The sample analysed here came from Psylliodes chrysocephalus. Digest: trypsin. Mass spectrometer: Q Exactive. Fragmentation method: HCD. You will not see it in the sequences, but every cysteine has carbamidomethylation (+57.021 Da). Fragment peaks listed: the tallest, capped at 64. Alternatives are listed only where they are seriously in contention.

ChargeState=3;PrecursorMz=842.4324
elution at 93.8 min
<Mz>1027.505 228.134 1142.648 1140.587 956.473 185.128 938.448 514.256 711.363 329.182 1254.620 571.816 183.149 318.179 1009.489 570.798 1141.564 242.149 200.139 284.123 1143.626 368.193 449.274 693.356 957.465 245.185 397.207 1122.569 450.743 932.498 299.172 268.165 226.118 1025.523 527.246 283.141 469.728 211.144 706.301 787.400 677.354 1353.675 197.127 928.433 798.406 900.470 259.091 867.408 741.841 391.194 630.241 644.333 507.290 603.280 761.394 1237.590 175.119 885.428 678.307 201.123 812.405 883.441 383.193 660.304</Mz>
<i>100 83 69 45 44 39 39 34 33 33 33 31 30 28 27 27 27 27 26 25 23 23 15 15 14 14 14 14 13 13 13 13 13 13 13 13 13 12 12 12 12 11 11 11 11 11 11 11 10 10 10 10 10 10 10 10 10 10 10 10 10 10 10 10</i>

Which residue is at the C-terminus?
The residue is leucine or isoleucine (L/I).

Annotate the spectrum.
245.185	y2 +IL
449.274	y4 +FG
185.128	b2 +AI
242.149	b3 +G
329.182	b4 +S
711.363	b8
798.406	b9 +S
885.428	b10 +S
956.473	b11 +A
1027.505	b12 +A
1140.587	b13 +I
1254.620	b14 +N
693.356	b8-H2O
867.408	b10-H2O
938.448	b11-H2O
1009.489	b12-H2O
1122.569	b13-H2O
1237.590	b14-NH3
284.123	internal-PAD
299.172	internal-AIN
318.179	internal-GLF
383.193	internal-PADV

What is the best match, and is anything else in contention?
AIGSPADVSSAAINVSYSDTGLFGIL
Estimated confidence: 0.99

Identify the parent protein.
Cytochrome b-c1 complex subunit 2, mitochondrial (PSYICH_LOCUS1411, A0A9P0G6Y1), residues 306 to 331.

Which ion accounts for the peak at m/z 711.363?
That's b8 at m/z 711.363, in other words the first 8 residues (AIGSPADV), charge 1+.